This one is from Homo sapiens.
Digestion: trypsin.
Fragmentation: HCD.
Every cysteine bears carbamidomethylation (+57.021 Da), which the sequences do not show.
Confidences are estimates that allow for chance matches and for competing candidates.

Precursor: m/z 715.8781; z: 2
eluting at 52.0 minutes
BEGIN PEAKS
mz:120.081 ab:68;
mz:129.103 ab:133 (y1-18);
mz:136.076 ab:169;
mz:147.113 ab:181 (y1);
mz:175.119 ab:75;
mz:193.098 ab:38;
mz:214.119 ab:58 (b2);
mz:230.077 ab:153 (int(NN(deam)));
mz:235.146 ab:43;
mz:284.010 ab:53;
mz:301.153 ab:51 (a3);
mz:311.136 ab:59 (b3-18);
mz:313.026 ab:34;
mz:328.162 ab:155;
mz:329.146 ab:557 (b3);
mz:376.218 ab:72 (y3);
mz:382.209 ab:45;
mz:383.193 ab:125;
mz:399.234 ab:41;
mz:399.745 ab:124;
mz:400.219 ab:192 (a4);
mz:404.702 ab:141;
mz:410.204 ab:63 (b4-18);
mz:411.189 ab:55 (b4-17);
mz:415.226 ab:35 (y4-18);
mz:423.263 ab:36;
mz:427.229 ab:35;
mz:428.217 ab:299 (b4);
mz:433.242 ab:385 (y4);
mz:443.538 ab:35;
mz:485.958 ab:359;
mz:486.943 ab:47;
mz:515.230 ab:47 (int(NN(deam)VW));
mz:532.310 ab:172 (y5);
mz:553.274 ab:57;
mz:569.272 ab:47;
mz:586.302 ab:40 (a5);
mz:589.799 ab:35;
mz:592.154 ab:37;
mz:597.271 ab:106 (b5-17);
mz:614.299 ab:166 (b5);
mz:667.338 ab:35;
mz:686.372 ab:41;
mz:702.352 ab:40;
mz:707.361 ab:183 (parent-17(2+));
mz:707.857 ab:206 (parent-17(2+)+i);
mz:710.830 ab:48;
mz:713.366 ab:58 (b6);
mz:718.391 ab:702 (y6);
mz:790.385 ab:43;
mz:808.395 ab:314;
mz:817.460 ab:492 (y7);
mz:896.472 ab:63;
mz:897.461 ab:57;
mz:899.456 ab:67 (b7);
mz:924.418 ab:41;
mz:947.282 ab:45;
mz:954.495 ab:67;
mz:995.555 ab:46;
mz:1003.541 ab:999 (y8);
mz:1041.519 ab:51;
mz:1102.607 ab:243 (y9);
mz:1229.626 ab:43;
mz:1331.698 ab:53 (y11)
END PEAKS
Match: VNN(deam)VWVWVGTQK
Confidence: tentative, 55%
Other possibilities: VN(deam)NVWVWVGTQK (tentative, 40%)
Protein: E-selectin (SELE, P16581) | Location: 77-88 | Precursor neutral mass: 1429.742 Da